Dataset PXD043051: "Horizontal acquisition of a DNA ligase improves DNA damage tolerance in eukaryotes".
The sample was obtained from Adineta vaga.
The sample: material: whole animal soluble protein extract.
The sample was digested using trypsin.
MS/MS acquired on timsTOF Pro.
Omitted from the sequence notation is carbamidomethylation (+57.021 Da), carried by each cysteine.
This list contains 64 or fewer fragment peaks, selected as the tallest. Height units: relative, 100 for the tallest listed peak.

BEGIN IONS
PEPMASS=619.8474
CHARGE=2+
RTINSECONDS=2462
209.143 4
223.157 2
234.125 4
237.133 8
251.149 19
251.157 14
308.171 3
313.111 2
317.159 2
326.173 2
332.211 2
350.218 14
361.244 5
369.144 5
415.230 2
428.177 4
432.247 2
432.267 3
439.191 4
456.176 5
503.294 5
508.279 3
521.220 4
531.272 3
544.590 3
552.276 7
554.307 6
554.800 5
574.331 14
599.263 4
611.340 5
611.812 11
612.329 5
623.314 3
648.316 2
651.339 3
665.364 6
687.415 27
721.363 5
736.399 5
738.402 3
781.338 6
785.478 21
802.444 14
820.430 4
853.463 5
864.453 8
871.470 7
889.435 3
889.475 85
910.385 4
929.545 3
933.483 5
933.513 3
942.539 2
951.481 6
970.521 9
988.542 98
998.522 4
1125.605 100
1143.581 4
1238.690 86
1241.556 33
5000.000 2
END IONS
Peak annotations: 503.29 -> y5 | 574.33 -> y6 | 687.42 -> y7 | 802.44 -> y8 | 889.48 -> y9 | 237.13 -> b2 | 350.22 -> b3 | 552.28 -> b5 | 665.36 -> b6 | 736.40 -> b7 | 864.45 -> b9 | 415.23 -> y4-NH3 | 871.47 -> y9-H2O | 332.21 -> b3-H2O | 209.14 -> a2 | 611.34 -> precursor-NH3²⁺ | 1238.69 -> precursor
Candidate peptides:
1. VHISDLAAGISR (confidence 99%)
Modifications: none
Molecular formula: C53H91N17O17
Theoretical neutral mass: 1237.6779 Da
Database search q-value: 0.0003
Measured neutral mass: 1237.680 Da